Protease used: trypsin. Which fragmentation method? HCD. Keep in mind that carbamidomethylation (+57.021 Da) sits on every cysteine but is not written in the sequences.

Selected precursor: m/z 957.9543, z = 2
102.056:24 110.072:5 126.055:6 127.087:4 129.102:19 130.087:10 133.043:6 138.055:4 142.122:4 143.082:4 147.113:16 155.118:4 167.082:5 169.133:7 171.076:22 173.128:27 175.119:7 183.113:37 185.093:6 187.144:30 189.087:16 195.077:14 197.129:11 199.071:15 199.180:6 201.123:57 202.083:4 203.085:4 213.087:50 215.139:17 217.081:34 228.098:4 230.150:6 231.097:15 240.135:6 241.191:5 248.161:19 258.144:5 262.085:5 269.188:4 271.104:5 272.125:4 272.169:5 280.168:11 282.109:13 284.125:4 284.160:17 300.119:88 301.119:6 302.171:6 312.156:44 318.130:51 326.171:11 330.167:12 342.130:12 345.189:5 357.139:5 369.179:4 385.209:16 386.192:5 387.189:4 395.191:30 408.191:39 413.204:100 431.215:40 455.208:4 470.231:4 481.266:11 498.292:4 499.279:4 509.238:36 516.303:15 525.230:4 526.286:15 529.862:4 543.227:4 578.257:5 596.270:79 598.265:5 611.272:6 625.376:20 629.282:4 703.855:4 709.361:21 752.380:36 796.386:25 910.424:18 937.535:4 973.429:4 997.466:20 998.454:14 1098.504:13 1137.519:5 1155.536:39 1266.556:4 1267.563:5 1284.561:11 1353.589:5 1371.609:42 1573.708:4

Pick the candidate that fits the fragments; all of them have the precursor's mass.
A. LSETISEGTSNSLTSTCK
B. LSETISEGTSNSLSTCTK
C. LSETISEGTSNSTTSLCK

B

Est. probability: 99%
Peaks accounted for: 147.113 -> y1 +K, 248.161 -> y2 +T, 408.191 -> y3 +C, 509.238 -> y4 +T, 596.270 -> y5 +S, 709.361 -> y6 +L, 796.386 -> y7 +S, 910.424 -> y8 +N, 997.466 -> y9 +S, 1098.504 -> y10 +T, 1155.536 -> y11 +G, 1284.561 -> y12 +E, 1371.609 -> y13 +S, 201.123 -> b2 +LS, 330.167 -> b3 +E, 431.215 -> b4 +T, 129.102 -> y1-H2O, 130.087 -> y1-NH3, 230.150 -> y2-H2O, 578.257 -> y5-H2O, 1137.519 -> y11-H2O, 1266.556 -> y12-H2O, 1267.563 -> y12-NH3, 1353.589 -> y13-H2O, 183.113 -> b2-H2O, 312.156 -> b3-H2O, 413.204 -> b4-H2O, 526.286 -> b5-H2O, 173.128 -> a2, 302.171 -> a3, 171.076 -> internal-TS-H2O, 187.144 -> internal-TI-CO, 189.087 -> internal-TS, 197.129 -> internal-TI-H2O, 199.071 -> internal-SE-H2O, 202.083 -> internal-SN, 213.087 -> internal-ET-H2O, 215.139 -> internal-TI, 217.081 -> internal-SE, 231.097 -> internal-ET, 262.085 -> internal-TC, 300.119 -> internal-SET-H2O, 318.130 -> internal-SET, 387.189 -> internal-ISEG, 102.056 -> Imm-E, 133.043 -> Imm-C(cam)